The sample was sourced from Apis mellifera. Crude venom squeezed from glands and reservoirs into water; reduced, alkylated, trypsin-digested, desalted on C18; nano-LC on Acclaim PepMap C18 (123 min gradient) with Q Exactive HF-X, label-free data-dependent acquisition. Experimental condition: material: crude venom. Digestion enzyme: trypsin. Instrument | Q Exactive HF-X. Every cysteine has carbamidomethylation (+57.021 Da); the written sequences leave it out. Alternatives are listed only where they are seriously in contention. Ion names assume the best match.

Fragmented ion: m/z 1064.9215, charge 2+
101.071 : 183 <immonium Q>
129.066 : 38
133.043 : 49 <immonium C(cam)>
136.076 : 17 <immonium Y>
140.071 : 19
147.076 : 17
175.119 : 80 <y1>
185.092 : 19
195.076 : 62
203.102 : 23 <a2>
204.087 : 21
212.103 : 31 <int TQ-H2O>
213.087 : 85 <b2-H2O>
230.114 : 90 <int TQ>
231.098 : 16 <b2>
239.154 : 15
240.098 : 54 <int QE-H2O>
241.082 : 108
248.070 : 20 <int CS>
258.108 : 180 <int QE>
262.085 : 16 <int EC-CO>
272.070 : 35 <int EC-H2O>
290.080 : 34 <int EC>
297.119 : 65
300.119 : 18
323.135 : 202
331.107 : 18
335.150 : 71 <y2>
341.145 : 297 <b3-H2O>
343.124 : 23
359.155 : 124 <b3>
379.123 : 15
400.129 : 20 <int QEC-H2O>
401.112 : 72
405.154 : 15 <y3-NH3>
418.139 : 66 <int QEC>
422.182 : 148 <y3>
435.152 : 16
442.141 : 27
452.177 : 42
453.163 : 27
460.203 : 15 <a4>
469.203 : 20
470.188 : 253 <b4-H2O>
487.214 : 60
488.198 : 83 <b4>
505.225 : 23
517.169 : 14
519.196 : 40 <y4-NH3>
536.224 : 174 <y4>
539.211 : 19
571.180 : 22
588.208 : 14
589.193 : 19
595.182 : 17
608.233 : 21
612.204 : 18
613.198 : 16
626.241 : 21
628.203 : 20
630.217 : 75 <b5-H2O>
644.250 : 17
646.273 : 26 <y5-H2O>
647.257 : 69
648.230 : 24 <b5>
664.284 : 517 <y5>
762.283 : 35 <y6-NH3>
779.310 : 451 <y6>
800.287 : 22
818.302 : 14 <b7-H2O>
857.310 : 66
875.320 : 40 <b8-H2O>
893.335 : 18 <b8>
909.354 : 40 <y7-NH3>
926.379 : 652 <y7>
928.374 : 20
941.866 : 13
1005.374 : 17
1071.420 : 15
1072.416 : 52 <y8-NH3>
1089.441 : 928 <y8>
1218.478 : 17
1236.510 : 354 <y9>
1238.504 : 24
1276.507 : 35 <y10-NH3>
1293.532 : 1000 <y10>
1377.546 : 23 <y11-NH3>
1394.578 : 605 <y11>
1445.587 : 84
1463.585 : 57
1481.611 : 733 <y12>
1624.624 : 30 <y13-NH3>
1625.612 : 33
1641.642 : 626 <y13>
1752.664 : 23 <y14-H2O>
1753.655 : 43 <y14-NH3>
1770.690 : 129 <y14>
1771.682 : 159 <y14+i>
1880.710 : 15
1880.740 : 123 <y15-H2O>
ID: ETQECSTGFYFDQNSCR [secure, 99%]
Modified residues: only the fixed ones
Precursor mass error: +1.0 ppm
Matched intensity: 85%
Bonds covered: 15 of 16
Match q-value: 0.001
Species: Apis mellifera
Precursor neutral mass: 2127.828 Da